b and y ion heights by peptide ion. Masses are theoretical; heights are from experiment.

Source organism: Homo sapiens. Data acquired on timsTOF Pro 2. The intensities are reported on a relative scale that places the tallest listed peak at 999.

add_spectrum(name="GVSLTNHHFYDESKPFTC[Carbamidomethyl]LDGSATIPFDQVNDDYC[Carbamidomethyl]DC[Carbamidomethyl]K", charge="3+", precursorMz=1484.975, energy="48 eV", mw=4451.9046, mz_values=[1487.655, 1419.588, 1389.645, 1271.580, 1060.978, 860.291, 846.422, 745.264], intensity_values=[599, 747, 999, 784, 340, 163, 67, 859], ion=["b13", "y24(2+)", "b25(2+)", "b11", "b18(2+)", "y6", "b8", "y5"])

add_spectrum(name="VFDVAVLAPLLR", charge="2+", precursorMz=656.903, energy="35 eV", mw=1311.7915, mz_values=[1066.662, 852.567, 781.529, 682.461, 631.345, 569.377, 498.340, 401.287, 362.171], intensity_values=[494, 368, 454, 278, 101, 469, 278, 232, 999], ion=["y10", "y8", "y7", "y6", "b6", "y5", "y4", "y3", "b3"])

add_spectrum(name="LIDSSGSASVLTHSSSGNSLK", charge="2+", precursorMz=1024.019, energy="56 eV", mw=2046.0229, mz_values=[1531.771, 1387.718, 1316.680, 1268.648, 1229.648, 1131.589, 1130.580, 1017.496, 916.448, 818.389, 779.389, 731.357, 692.357, 660.320, 605.325, 518.293, 516.266, 461.272, 429.234, 342.202], intensity_values=[545, 424, 478, 218, 206, 412, 563, 581, 654, 999, 442, 333, 381, 811, 690, 908, 926, 472, 787, 605], ion=["y16", "y14", "y13", "b13", "y12", "b12", "y11", "y10", "y9", "b9", "y8", "b8", "y7", "b7", "y6", "y5", "b5", "y4", "b4", "b3"])

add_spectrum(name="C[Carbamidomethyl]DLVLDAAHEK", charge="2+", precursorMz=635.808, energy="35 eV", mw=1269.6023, mz_values=[1110.579, 995.552, 882.468, 787.365, 783.400, 670.315, 601.301, 555.289, 488.217, 484.251, 413.214, 389.149, 276.155, 276.065], intensity_values=[331, 96, 890, 279, 698, 419, 201, 999, 362, 471, 458, 580, 218, 336], ion=["y10", "y9", "y8", "b7", "y7", "y6", "b5", "y5", "b4", "y4", "y3", "b3", "y2", "b2"])

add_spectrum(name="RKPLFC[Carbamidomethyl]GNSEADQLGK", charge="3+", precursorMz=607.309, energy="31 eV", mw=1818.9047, mz_values=[1325.579, 1178.511, 1018.480, 973.504, 961.458, 859.461, 847.416, 808.896, 802.439, 760.384, 752.354, 688.325, 663.293, 642.409, 631.341, 630.811, 595.293, 560.304, 530.771, 495.340, 487.255, 481.233, 401.723, 380.695, 321.708, 317.218, 285.203], intensity_values=[197, 336, 450, 274, 524, 442, 471, 373, 41, 475, 663, 753, 594, 753, 999, 544, 577, 233, 679, 303, 397, 508, 569, 364, 725, 495, 377], ion=["y12", "y11", "y10", "b8", "y9", "b7", "y8", "b14(2+)", "b6", "y7", "b13(2+)", "b12(2+)", "y12(2+)", "b5", "y6", "b11(2+)", "b10(2+)", "y5", "b9(2+)", "b4", "b8(2+)", "y9(2+)", "b6(2+)", "y7(2+)", "b5(2+)", "y3", "b2"])

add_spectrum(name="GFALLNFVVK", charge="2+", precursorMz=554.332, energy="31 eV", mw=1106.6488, mz_values=[903.566, 832.529, 719.445, 616.345, 606.361, 492.318, 389.218, 246.181], intensity_values=[344, 350, 973, 532, 714, 551, 791, 999], ion=["y8", "y7", "y6", "b6", "y5", "y4", "b4", "y2"])

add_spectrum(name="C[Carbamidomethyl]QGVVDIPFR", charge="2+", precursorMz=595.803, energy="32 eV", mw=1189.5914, mz_values=[902.509, 845.488, 746.420, 647.351, 544.255, 532.324, 419.240, 346.118], intensity_values=[447, 613, 392, 999, 264, 515, 264, 980], ion=["y8", "y7", "y6", "y5", "b5", "y4", "y3", "b3"])

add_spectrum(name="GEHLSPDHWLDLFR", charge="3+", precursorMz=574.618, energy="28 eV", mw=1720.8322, mz_values=[849.462, 736.326, 663.382, 644.291, 643.320, 550.298, 524.246, 493.764, 437.214, 437.196, 435.271, 311.153], intensity_values=[216, 133, 334, 228, 999, 198, 281, 236, 275, 464, 207, 508], ion=["y6", "b7", "y5", "b11(2+)", "y10(2+)", "y4", "b5", "y7(2+)", "b4", "b8(2+)", "y3", "b6(2+)"])

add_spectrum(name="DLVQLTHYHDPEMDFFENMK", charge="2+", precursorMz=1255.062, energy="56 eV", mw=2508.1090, mz_values=[1702.688, 1287.538, 1222.585, 970.499, 807.436, 521.239], intensity_values=[999, 988, 637, 823, 944, 768], ion=["y13", "y10", "b10", "b8", "b7", "y4"])

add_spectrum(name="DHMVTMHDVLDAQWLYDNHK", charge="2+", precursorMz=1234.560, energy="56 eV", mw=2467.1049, mz_values=[1402.675, 1294.555, 975.468, 967.376, 789.389, 676.305, 584.250, 513.242, 483.202, 398.215, 384.134], intensity_values=[368, 196, 184, 147, 539, 754, 999, 264, 797, 429, 999], ion=["y11", "b11", "y7", "b8", "y6", "y5", "b5", "y4", "b4", "y3", "b3"])

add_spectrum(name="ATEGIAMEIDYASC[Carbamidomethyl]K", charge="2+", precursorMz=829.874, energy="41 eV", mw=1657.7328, mz_values=[1486.655, 1187.507, 1116.470, 985.430, 916.444, 472.240, 394.175], intensity_values=[646, 894, 526, 999, 661, 346, 481], ion=["y13", "y10", "y9", "y8", "b9", "b5", "y3"])

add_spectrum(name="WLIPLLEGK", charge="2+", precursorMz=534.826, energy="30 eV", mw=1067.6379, mz_values=[882.566, 769.482, 656.398, 559.345, 446.261, 413.255, 333.177, 300.171], intensity_values=[355, 437, 497, 442, 759, 546, 999, 759], ion=["y8", "y7", "y6", "y5", "y4", "b3", "y3", "b2"])

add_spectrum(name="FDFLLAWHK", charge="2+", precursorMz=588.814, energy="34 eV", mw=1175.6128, mz_values=[1029.552, 914.525, 767.456, 654.372, 541.288, 523.255, 470.251, 284.172, 263.103], intensity_values=[178, 259, 566, 647, 360, 255, 999, 380, 586], ion=["y8", "y7", "y6", "y5", "y4", "b4", "y3", "y2", "b2"])